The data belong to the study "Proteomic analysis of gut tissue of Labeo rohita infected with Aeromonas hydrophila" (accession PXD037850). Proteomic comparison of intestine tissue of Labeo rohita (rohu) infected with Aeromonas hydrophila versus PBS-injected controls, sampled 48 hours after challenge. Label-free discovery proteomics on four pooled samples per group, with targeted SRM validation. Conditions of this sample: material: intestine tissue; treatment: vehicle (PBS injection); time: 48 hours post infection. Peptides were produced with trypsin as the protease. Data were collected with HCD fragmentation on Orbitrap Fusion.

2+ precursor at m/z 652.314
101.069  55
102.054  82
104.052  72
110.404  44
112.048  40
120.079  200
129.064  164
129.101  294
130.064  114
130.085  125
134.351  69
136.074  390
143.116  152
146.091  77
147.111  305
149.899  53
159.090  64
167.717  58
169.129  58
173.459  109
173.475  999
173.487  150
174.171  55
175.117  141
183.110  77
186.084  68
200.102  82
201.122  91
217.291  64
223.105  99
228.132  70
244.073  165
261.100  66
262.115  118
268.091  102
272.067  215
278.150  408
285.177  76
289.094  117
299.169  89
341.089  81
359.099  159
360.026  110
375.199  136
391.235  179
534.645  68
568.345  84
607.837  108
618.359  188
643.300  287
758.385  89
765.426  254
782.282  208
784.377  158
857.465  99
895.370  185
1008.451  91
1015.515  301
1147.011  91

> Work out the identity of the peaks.
147.111 y1 +K; 278.150 y2 +M; 391.235 y3 +I; 618.359 y5 +NL; 765.426 y6 +F; 1015.515 y8 +SY; 289.094 b2 +QC[Carbamidomethyl]; 129.101 y1-H2O; 130.085 y1-NH3; 272.067 b2-NH3; 359.099 b3-NH3; 782.282 b6-H2O; 895.370 b7-H2O; 1008.451 b8-H2O; 101.069 a1; 261.100 a2; 643.300 precursor-H2O^2; 228.132 internal-NL; 262.115 internal-FN; 375.199 internal-FNL; 104.052 imm M; 120.079 imm F; 136.074 imm Y

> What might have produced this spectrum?
* QC[Carbamidomethyl]SYFNLIMK, 99%